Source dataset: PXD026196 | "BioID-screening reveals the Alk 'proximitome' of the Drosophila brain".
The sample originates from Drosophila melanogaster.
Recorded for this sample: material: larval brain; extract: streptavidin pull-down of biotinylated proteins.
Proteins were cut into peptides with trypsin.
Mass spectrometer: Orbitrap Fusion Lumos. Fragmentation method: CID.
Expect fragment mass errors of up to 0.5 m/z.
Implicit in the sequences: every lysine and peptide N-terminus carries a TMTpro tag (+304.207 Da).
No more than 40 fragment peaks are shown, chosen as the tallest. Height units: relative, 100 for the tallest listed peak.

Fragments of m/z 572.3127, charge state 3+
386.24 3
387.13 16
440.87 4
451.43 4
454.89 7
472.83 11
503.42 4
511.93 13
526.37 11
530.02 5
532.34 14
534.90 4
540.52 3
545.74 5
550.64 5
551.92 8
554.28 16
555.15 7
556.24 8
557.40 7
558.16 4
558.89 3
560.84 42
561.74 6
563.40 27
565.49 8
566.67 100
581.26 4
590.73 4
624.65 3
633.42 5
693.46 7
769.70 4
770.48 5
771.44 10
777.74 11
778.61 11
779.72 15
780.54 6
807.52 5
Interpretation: NHTNHNQNK, probability 99%
Formula: C59[13C]14H117N21[15N]4O22
Theoretical neutral mass: 1713.9156 Da
Error: +0.4 ppm
Explained intensity: 39%
Cleavages seen: 5 of 8
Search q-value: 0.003
Observed mass: 1713.916 Da
Order taken from the database: N1-N4
Annotation: precursor-18^3 (566.67) | b6^2 (511.93) | y5^2 (472.83) | b4 (771.44) | y2 (565.49) | y3 (693.46) | b5^2 (454.89) | y4 (807.52) | y1 (451.43) | b4^2 (386.24)